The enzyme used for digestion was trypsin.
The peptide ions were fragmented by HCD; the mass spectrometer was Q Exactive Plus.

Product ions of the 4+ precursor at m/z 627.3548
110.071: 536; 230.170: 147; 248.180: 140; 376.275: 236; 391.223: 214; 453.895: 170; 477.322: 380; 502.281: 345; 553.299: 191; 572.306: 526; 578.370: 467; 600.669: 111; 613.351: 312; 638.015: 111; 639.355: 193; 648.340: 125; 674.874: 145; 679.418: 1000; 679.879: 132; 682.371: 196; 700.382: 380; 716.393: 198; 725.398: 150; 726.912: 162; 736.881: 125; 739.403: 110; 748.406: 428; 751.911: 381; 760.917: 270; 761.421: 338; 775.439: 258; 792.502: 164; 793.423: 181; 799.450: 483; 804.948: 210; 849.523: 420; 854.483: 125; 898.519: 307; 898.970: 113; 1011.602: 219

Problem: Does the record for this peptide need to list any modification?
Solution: Yes, the peptide carries a TMT 6/10/11-plex tag on the N-terminus and a TMT 6/10/11-plex tag on K21.

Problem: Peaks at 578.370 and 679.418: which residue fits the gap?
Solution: With a residue mass of 101.048, threonine (T) matches the gap of 101.048.

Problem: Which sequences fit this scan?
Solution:
* [TMT6plex]-GSGAPTVVLHEATAHGITTTK[TMT6plex] - almost certain

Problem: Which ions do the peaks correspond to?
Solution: Imm-H 110.07, intact tag 230.17, y1 376.28, y2 477.32, b4 502.28, b15(3+) 553.30, b16(3+) 572.31, y3 578.37, b11(2+) 639.36, b12(2+) 674.87, y4 679.42, y11(2+) 679.88, b6-18 682.37, b6 700.38, b13-18(2+) 716.39, b13(2+) 725.40, y12-18(2+) 739.40, y12(2+) 748.41, b14-18(2+) 751.91, b14(2+) 760.92, b14(2+) isotope 761.42, y5 792.50, b7 799.45, y13(2+) 804.95, y6 849.52, y14(2+) 854.48, b8 898.52, b9 1011.60

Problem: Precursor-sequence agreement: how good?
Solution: Referenced to the computed m/z of 627.3562, the error is -2.2 ppm.

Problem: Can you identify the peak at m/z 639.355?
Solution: The peak at m/z 639.355 comes from b11(2+), that is, the first 11 residues (GSGAPTVVLHE), charge 2+.